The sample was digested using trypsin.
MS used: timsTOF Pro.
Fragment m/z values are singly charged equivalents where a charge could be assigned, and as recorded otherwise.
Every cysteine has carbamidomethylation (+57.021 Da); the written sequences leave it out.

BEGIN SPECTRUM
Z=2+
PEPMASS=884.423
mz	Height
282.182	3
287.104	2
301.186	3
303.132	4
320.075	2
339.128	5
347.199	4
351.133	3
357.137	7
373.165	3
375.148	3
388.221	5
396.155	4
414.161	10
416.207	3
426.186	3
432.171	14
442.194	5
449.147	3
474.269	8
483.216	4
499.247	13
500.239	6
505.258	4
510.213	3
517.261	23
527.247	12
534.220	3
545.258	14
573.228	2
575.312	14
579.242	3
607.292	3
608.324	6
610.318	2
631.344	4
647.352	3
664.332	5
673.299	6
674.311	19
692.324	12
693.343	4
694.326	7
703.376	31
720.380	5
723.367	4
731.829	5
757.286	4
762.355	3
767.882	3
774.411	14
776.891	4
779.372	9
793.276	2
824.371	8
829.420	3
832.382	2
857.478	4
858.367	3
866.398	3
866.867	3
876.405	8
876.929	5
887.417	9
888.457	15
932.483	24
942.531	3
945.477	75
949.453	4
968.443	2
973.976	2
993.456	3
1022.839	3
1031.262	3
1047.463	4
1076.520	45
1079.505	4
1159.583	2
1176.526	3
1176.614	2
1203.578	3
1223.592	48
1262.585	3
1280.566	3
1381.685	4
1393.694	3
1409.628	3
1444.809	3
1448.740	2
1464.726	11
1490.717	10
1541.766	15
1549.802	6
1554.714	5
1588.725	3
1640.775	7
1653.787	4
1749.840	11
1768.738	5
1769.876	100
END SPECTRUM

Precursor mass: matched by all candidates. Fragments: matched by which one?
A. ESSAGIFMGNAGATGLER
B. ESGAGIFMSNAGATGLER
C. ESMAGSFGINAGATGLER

A.

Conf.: confident, 99%
Fragment annotation: 303.132 internal SSAG | 357.137 b4-H2O | 375.148 b4 | 414.161 b5-H2O | 432.171 b5 | 474.269 y4 | 517.261 a6 | 527.247 b6-H2O | 545.258 b6 | 575.312 y5 | 664.332 a7 | 674.311 b7-H2O | 692.324 b7 | 703.376 y7 | 767.882 y16-NH3++ | 774.411 y8 | 888.457 y9 | 945.477 y10 | 1047.463 b11-H2O | 1076.520 y11 | 1223.592 y12 | 1393.694 y14 | 1464.726 y15